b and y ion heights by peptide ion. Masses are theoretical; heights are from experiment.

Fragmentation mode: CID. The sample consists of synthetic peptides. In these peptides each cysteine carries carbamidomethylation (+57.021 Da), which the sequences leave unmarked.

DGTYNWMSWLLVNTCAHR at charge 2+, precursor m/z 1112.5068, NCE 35
> {383.215, 40} <y3>
> {543.246, 90} <y4>
> {551.210, 20} <b5>
> {644.293, 170} <y5>
> {678.846, 20} <y11^2>
> {737.289, 80} <b6>
> {744.366, 30} <y12^2>
> {758.336, 999} <y6>
> {837.406, 80} <y13^2>
> {857.405, 709} <y7>
> {868.329, 60} <b7>
> {894.427, 110} <y14^2>
> {955.361, 50} <b8>
> {970.489, 819} <y8>
> {975.959, 50} <y15^2>
> {1026.483, 70} <y16^2>
> {1054.993, 639} <y17^2>
> {1083.573, 549} <y9>
> {1141.441, 40} <b9>
> {1254.525, 120} <b10>
> {1269.652, 310} <y10>
> {1356.684, 529} <y11>
> {1367.609, 100} <b11>
> {1466.677, 80} <b12>
> {1487.725, 290} <y12>
> {1673.804, 70} <y13>
> {1681.768, 10} <b14>
> {1787.847, 30} <y14>

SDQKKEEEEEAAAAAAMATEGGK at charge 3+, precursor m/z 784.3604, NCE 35
> {246.127, 11} <y5^2>
> {261.156, 43} <y3>
> {331.125, 21} <b3>
> {382.684, 21} <y8^2>
> {390.198, 75} <y4>
> {418.203, 11} <y9^2>
> {423.204, 32} <b7^2>
> {453.721, 32} <y10^2>
> {459.220, 54} <b4>
> {487.725, 54} <b8^2>
> {489.240, 21} <y11^2>
> {491.246, 215} <y5>
> {552.246, 43} <b9^2>
> {560.277, 32} <y13^2>
> {562.283, 290} <y6>
> {587.315, 86} <b5>
> {616.768, 118} <b10^2>
> {624.798, 43} <y14^2>
> {652.286, 269} <b11^2>
> {687.805, 451} <b12^2>
> {689.319, 75} <y15^2>
> {693.324, 526} <y7>
> {716.357, 193} <b6>
> {723.323, 752} <b13^2>
> {753.841, 86} <y16^2>
> {758.842, 999} <b14^2>
> {764.361, 741} <y8>
> {794.360, 118} <b15^2>
> {818.362, 21} <y17^2>
> {829.879, 644} <b16^2>
> {835.398, 623} <y9>
> {845.400, 64} <b7>
> {882.883, 21} <y18^2>
> {895.399, 473} <b17^2>
> {906.435, 494} <y10>
> {930.918, 462} <b18^2>
> {946.931, 32} <y19^2>
> {974.443, 86} <b8>
> {977.472, 354} <y11>
> {981.441, 269} <b19^2>
> {1010.978, 64} <y20^2>
> {1045.963, 161} <b20^2>
> {1048.509, 150} <y12>
> {1075.008, 172} <y21^2>
> {1103.485, 161} <b9>
> {1119.546, 64} <y13>
> {1132.521, 21} <y22^2>
> {1232.528, 32} <b10>
> {1248.589, 21} <y14>
> {1303.565, 32} <b11>
> {1374.602, 11} <b12>
> {1445.639, 11} <b13>

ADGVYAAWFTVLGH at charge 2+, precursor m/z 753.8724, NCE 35
> {213.098, 20} <y2>
> {244.093, 40} <b3>
> {326.182, 110} <y3>
> {343.161, 150} <b4>
> {425.251, 150} <y4>
> {506.225, 140} <b5>
> {526.298, 300} <y5>
> {577.262, 270} <b6>
> {582.795, 40} <y10^2>
> {632.330, 50} <y11^2>
> {648.299, 320} <b7>
> {660.840, 50} <y12^2>
> {673.367, 529} <y6>
> {718.354, 150} <y13^2>
> {834.378, 260} <b8>
> {859.446, 819} <y7>
> {930.483, 659} <y8>
> {981.446, 190} <b9>
> {1001.520, 599} <y9>
> {1082.494, 130} <b10>
> {1164.584, 999} <y10>
> {1181.563, 130} <b11>
> {1263.652, 40} <y11>
> {1294.647, 70} <b12>
> {1351.668, 100} <b13>

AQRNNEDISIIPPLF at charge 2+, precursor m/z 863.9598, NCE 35
> {376.223, 30} <y3>
> {473.276, 719} <y4>
> {586.360, 70} <y5>
> {676.352, 20} <b12^2>
> {699.444, 30} <y6>
> {724.878, 70} <b13^2>
> {781.420, 160} <b14^2>
> {786.476, 30} <y7>
> {828.359, 20} <b7>
> {941.444, 50} <b8>
> {1028.476, 10} <b9>
> {1141.560, 110} <b10>
> {1254.644, 999} <b11>
> {1257.672, 10} <y11>
> {1448.749, 20} <b13>

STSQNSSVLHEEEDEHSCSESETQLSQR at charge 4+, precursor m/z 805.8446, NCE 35
> {303.178, 20} <y2>
> {366.704, 20} <y6^2>
> {390.210, 130} <y3>
> {474.741, 10} <y8^2>
> {503.294, 150} <y4>
> {631.352, 80} <y5>
> {641.266, 20} <y16^3>
> {706.310, 10} <y12^2>
> {714.815, 10} <b13^2>
> {732.400, 90} <y6>
> {772.329, 20} <b14^2>
> {772.980, 40} <y19^3>
> {774.839, 20} <y13^2>
> {787.312, 20} <b21^3>
> {830.326, 40} <b22^3>
> {839.360, 70} <y14^2>
> {843.698, 40} <y21^3>
> {861.442, 20} <y7>
> {864.009, 80} <b23^3>
> {872.709, 50} <y22^3>
> {896.874, 20} <y15^2>
> {901.719, 170} <y23^3>
> {905.380, 20} <b16^2>
> {906.695, 160} <b24^3>
> {939.734, 330} <y24^3>
> {944.390, 210} <b25^3>
> {948.474, 30} <y8>
> {961.395, 20} <y16^2>
> {982.420, 130} <y25^3>
> {1011.431, 999} <y26^3>
> {1016.087, 40} <b27^3>
> {1025.916, 10} <y17^2>
> {1028.911, 20} <b18^2>
> {1090.438, 20} <y18^2>
> {1136.948, 60} <b20^2>
> {1180.464, 20} <b21^2>
> {1244.986, 70} <b22^2>
> {1295.510, 10} <b23^2>
> {1359.539, 30} <b24^2>

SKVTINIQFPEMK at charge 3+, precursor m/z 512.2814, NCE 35
> {147.113, 39} <y1>
> {216.134, 91} <b2>
> {252.628, 78} <y4^2>
> {278.153, 65} <y2>
> {315.203, 78} <b3>
> {322.192, 104} <b6^2>
> {326.162, 182} <y5^2>
> {378.734, 363} <b7^2>
> {390.191, 234} <y6^2>
> {407.196, 39} <y3>
> {416.250, 104} <b4>
> {442.764, 402} <b8^2>
> {446.733, 195} <y7^2>
> {503.755, 999} <y8^2>
> {504.249, 869} <y4>
> {529.334, 156} <b5>
> {560.297, 143} <y9^2>
> {564.824, 39} <b10^2>
> {610.821, 117} <y10^2>
> {629.346, 130} <b11^2>
> {643.377, 298} <b6>
> {651.317, 830} <y5>
> {660.355, 156} <y11^2>
> {694.866, 117} <b12^2>
> {724.403, 26} <y12^2>
> {756.461, 117} <b7>
> {779.376, 441} <y6>
> {884.520, 52} <b8>
> {892.460, 52} <y7>
> {1031.588, 26} <b9>

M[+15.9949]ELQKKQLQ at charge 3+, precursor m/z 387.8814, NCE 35
> {147.076, 154} <y1>
> {443.279, 538} <y7^2>
> {451.742, 77} <b7^2>
> {507.801, 999} <y8^2>
> {508.284, 768} <b8^2>
> {518.228, 230} <b4>

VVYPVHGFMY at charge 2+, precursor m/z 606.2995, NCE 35
> {182.081, 100} <y1>
> {199.144, 220} <b2>
> {313.122, 110} <y2>
> {362.207, 150} <b3>
> {425.699, 30} <y7^2>
> {450.242, 20} <b8^2>
> {459.260, 30} <b4>
> {507.231, 999} <y8^2>
> {515.763, 230} <b9^2>
> {517.212, 20} <y4>
> {556.765, 40} <y9^2>
> {558.329, 40} <b5>
> {654.270, 60} <y5>
> {695.388, 30} <b6>
> {752.409, 10} <b7>
> {753.339, 20} <y6>
> {850.392, 689} <y7>
> {899.477, 210} <b8>
> {1013.455, 989} <y8>
> {1030.518, 320} <b9>
> {1112.523, 20} <y9>

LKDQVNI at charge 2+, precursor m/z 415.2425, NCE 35
> {132.102, 230} <y1>
> {242.186, 440} <b2>
> {243.140, 50} <b4^2>
> {246.145, 679} <y2>
> {292.674, 20} <b5^2>
> {345.213, 200} <y3>
> {349.695, 529} <b6^2>
> {357.213, 100} <b3>
> {358.701, 160} <y6^2>
> {473.272, 30} <y4>
> {485.272, 160} <b4>
> {584.340, 999} <b5>
> {588.299, 559} <y5>
> {698.383, 949} <b6>
> {716.394, 200} <y6>

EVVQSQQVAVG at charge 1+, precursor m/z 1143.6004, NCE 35
> {671.336, 40} <b6>
> {799.394, 50} <b7>
> {816.421, 10} <y8>
> {898.463, 240} <b8>
> {969.500, 310} <b9>
> {1068.568, 999} <b10>

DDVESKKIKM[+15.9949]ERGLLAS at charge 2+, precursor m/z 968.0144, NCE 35
> {616.378, 111} <y6>
> {695.416, 111} <y12^2>
> {738.932, 333} <y13^2>
> {745.420, 111} <y7>
> {766.891, 111} <b13^2>
> {802.394, 166} <b7>
> {803.453, 111} <y14^2>
> {823.433, 166} <b14^2>
> {852.987, 999} <y15^2>
> {879.975, 278} <b15^2>
> {892.456, 278} <y8>
> {910.501, 999} <y16^2>
> {915.478, 888} <b8>
> {1020.551, 278} <y9>
> {1043.573, 55} <b9>
> {1133.635, 222} <y10>
> {1261.730, 222} <y11>

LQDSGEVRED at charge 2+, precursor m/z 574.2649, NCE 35
> {242.150, 260} <b2>
> {263.087, 10} <y2>
> {357.177, 90} <b3>
> {419.188, 200} <y3>
> {443.225, 10} <b8^2>
> {444.209, 60} <b4>
> {501.230, 20} <b5>
> {507.746, 220} <b9^2>
> {517.723, 90} <y9^2>
> {518.257, 190} <y4>
> {630.273, 50} <b6>
> {647.299, 50} <y5>
> {704.321, 170} <y6>
> {729.341, 80} <b7>
> {791.353, 230} <y7>
> {885.442, 60} <b8>
> {906.380, 999} <y8>
> {1034.438, 20} <y9>

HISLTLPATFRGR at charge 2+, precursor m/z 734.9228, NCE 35
> {232.140, 61} <y2>
> {251.150, 424} <b2>
> {333.203, 61} <b6^2>
> {338.182, 61} <b3>
> {354.201, 30} <y6^2>
> {381.729, 61} <b7^2>
> {388.242, 61} <y3>
> {402.727, 91} <y7^2>
> {417.248, 91} <b8^2>
> {451.266, 91} <b4>
> {459.269, 303} <y8^2>
> {509.793, 30} <y9^2>
> {535.310, 212} <y4>
> {541.306, 91} <b10^2>
> {552.314, 242} <b5>
> {566.335, 91} <y10^2>
> {609.851, 939} <y11^2>
> {619.356, 303} <b11^2>
> {636.358, 121} <y5>
> {647.867, 484} <b12^2>
> {665.398, 454} <b6>
> {666.393, 424} <y12^2>
> {707.395, 908} <y6>
> {762.451, 121} <b7>
> {804.448, 999} <y7>
> {833.488, 121} <b8>
> {917.532, 333} <y8>
> {934.536, 91} <b9>
> {1018.579, 272} <y9>
> {1081.604, 30} <b10>
> {1131.663, 121} <y10>
> {1218.695, 545} <y11>
> {1237.705, 61} <b11>
> {1294.727, 212} <b12>